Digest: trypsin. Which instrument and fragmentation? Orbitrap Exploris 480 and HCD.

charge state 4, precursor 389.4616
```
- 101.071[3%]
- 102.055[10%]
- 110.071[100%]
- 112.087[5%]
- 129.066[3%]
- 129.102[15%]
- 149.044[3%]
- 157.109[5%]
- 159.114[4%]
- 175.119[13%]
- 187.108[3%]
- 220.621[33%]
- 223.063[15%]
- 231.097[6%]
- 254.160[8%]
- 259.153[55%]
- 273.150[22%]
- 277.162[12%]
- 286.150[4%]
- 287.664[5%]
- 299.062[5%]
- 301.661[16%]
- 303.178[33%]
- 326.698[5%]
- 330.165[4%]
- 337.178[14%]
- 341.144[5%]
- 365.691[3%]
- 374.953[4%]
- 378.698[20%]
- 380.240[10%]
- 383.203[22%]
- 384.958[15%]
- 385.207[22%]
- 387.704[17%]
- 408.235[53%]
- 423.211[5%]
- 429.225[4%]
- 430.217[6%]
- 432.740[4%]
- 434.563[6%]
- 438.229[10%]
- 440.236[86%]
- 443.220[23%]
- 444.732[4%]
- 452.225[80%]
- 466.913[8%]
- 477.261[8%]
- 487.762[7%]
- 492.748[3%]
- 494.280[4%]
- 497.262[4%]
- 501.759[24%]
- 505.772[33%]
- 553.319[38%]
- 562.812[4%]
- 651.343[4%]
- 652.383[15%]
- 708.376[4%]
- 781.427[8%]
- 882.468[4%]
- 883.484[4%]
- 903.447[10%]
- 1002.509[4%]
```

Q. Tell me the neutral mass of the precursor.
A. 1553.817 Da. Working: subtract the proton mass 1.00728 from the m/z, then multiply by 4.

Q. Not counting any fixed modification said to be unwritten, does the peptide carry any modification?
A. No, there is none to report.

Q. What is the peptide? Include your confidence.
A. RPPGHGATEVLHQR 0.99

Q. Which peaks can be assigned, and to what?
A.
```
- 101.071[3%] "imm Q"
- 102.055[10%] "imm E"
- 110.071[100%] "imm H"
- 112.087[5%] "imm R-NH3"
- 129.066[3%] "internal GA"
- 129.102[15%] "n/a"
- 149.044[3%] "n/a"
- 157.109[5%] "y1-H2O"
- 159.114[4%] "n/a"
- 175.119[13%] "y1"
- 187.108[3%] "n/a"
- 220.621[33%] "y3^2+"
- 223.063[15%] "n/a"
- 231.097[6%] "internal TE"
- 254.160[8%] "b2"
- 259.153[55%] "n/a"
- 273.150[22%] "b5^2+"
- 277.162[12%] "y4^2+"
- 286.150[4%] "y2-NH3"
- 287.664[5%] "n/a"
- 299.062[5%] "n/a"
- 301.661[16%] "b6^2+"
- 303.178[33%] "y2"
- 326.698[5%] "y5^2+"
- 330.165[4%] "internal TEV"
- 337.178[14%] "b7^2+"
- 341.144[5%] "n/a"
- 365.691[3%] "n/a"
- 374.953[4%] "n/a"
- 378.698[20%] "b8-H2O^2+"
- 380.240[10%] "a4"
- 383.203[22%] "y10^3+"
- 384.958[15%] "p-H2O^4+"
- 385.207[22%] "p-NH3^4+"
- 387.704[17%] "b8^2+"
- 408.235[53%] "b4"
- 423.211[5%] "y3-NH3"
- 429.225[4%] "n/a"
- 430.217[6%] "n/a"
- 432.740[4%] "y7-H2O^2+"
- 434.563[6%] "y12^3+"
- 438.229[10%] "n/a"
- 440.236[86%] "y3"
- 443.220[23%] "b9-H2O^2+"
- 444.732[4%] "n/a"
- 452.225[80%] "b9^2+"
- 466.913[8%] "y13^3+"
- 477.261[8%] "y8^2+"
- 487.762[7%] "n/a"
- 492.748[3%] "b10-H2O^2+"
- 494.280[4%] "n/a"
- 497.262[4%] "y9-NH3^2+"
- 501.759[24%] "b10^2+"
- 505.772[33%] "y9^2+"
- 553.319[38%] "y4"
- 562.812[4%] "n/a"
- 651.343[4%] "y12^2+"
- 652.383[15%] "y5"
- 708.376[4%] "n/a"
- 781.427[8%] "y6"
- 882.468[4%] "y7"
- 883.484[4%] "n/a"
- 903.447[10%] "b9"
- 1002.509[4%] "b10"
```

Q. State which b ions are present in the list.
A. b2, b4, b5, b6, b7, b8, b9 and b10.

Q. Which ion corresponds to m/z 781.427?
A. For m/z 781.427, the assignment is y6: the last 6 residues (EVLHQR), charge 1+.

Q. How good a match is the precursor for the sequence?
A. m/z (calc) = 389.4617; error = -0.1 ppm.